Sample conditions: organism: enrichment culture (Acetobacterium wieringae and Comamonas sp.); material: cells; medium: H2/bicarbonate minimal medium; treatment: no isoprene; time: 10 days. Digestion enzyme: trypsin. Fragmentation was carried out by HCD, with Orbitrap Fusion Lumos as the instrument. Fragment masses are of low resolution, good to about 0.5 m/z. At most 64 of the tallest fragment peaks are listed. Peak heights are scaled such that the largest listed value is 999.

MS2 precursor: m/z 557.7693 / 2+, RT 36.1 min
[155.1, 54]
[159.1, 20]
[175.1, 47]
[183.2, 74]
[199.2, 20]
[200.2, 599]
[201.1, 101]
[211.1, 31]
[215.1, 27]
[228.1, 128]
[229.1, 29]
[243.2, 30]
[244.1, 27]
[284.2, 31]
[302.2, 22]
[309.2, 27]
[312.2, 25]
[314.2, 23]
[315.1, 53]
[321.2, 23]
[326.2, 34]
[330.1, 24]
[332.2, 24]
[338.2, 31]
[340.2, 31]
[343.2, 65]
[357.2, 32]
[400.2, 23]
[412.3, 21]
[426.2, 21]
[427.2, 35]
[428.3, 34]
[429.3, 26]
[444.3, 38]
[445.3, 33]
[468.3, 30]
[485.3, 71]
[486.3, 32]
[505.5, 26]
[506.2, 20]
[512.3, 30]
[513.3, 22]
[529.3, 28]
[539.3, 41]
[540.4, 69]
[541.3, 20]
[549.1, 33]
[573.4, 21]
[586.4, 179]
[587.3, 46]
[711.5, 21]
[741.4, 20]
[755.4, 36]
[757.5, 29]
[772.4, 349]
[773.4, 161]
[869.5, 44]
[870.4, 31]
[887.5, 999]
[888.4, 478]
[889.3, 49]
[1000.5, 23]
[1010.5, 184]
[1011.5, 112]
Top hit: NIDWTFYR - very high
Modified residues: none
Chemical formula: C53H71N13O14
Calculated monoisotopic mass: 1113.5243 Da
Error: -0.3 ppm
Share of listed intensity explained: 71%
Bonds covered: 7 of 7
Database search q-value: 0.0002
Residues the ladder does not order: none
Fragment ions: immonium W 159.1, y1 175.1, a2 200.2, b2-NH3 211.1, b2 228.1, a3 315.1, y2-NH3 321.2, b3-NH3 326.2, y2 338.2, b3 343.2, y6²⁺ 444.3, y3-NH3 468.3, y3 485.3, y3 M+1 486.3, b4-NH3 512.3, b4 529.3, y4 586.4, y4 M+1 587.3, y5-NH3 755.4, y5 772.4, y5 M+1 773.4, y6-H2O 869.5, y6 887.5, y6 M+1 888.4, y7 1000.5